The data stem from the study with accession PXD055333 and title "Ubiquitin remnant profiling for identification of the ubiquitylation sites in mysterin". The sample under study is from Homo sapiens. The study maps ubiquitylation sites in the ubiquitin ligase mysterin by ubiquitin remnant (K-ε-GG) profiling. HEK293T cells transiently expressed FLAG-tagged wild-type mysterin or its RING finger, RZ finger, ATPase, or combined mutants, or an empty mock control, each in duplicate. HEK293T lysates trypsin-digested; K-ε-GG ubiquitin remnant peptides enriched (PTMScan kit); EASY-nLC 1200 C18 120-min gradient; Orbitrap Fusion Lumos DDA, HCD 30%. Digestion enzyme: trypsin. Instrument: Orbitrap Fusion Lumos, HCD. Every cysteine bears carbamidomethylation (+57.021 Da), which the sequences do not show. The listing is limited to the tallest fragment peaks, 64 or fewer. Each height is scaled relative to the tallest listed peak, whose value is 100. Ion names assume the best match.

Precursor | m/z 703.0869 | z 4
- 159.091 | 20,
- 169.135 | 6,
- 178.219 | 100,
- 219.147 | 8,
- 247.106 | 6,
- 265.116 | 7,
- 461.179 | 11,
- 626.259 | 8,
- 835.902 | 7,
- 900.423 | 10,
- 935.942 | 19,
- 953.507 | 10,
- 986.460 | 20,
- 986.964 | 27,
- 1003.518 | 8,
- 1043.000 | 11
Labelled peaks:
986.964  y16^2+ isotope
159.091  W immonium
986.460  y16^2+
935.942  y15^2+
1043.000  y17^2+
461.179  b3-H2O
900.423  y14^2+
626.259  b4
835.902  y13^2+
265.116  a2
Interpretation: EYWFVLTAESLSWYKDEEEKEK, 0.90
Molecular formula: C131H185N27O42; Share of listed intensity explained: 50%; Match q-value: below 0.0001; Species: Homo sapiens; Precursor neutral mass: 2808.318 Da; Order taken from the database: E1-F4, S10-K22